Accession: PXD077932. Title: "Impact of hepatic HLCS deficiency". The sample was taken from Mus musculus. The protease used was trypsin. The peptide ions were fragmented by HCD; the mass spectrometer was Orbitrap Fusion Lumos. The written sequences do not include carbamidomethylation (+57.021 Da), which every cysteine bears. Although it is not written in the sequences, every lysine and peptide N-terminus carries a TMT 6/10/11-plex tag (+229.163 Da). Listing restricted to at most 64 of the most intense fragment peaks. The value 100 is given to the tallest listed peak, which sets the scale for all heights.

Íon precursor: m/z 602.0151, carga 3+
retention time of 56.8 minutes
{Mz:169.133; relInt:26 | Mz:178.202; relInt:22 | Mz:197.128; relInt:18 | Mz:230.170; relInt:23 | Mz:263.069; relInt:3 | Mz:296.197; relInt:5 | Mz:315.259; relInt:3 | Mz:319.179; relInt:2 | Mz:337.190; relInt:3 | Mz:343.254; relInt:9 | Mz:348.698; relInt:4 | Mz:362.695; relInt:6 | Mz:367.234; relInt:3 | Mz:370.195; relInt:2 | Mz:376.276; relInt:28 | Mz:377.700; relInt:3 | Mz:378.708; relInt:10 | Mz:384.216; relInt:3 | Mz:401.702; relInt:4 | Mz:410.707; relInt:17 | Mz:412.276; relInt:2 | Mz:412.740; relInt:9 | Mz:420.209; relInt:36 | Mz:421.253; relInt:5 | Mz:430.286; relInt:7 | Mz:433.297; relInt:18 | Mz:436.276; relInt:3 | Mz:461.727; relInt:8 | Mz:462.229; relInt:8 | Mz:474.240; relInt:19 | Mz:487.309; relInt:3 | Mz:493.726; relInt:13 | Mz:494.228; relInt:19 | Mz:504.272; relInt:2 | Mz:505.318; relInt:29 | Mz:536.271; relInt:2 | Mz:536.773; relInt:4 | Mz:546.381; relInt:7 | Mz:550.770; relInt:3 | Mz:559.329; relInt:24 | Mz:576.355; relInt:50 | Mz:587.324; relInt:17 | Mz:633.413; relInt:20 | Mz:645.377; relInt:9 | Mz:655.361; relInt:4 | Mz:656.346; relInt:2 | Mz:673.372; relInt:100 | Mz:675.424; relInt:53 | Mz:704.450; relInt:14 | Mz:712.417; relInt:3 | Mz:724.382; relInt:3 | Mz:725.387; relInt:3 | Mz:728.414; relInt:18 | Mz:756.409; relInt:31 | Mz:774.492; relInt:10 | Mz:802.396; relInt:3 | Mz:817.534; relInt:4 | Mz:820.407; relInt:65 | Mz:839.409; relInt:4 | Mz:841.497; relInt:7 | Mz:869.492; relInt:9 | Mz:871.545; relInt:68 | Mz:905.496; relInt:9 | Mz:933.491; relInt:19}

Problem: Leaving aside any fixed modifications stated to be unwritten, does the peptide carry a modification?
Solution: Yes. To report: oxidation on M5.

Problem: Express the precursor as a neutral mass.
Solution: In daltons, 1803.023, from (m/z − 1.00728) × 3.

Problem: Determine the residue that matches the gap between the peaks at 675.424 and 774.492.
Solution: Delta = 99.068; match: valine (V) (residue mass 99.068).

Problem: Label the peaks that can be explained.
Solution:
- 376.276: y1
- 505.318: y2
- 576.355: y3
- 675.424: y4
- 774.492: y5
- 871.545: y6
- 436.276: y6^2
- 343.254: b1
- 430.286: b2
- 559.329: b3
- 673.372: b4
- 820.407: b5
- 933.491: b6
- 487.309: y2-18
- 412.276: b2-18
- 655.361: b4-18
- 656.346: b4-17
- 756.409: b5-64
- 802.396: b5-18
- 869.492: b6-64
- 315.259: a1
- 645.377: a4
- 905.496: a6
- 169.133: int. PV-28
- 197.128: int. PV
- 296.197: int. PVV
- 367.234: int. PVVA
- 230.170: whole tag

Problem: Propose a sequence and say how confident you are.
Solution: ISENM[Oxidation]IPVVAEK
Confidence: high, 99%
Looks chimeric with: EDLHDM[Oxidation]LASLGK/3 at m/z 601.66, with y2 433.297, b2 474.240, y3 546.381, b3 587.324, y4 633.413, y5 704.450, b4 724.382, y6 817.534, b5 839.409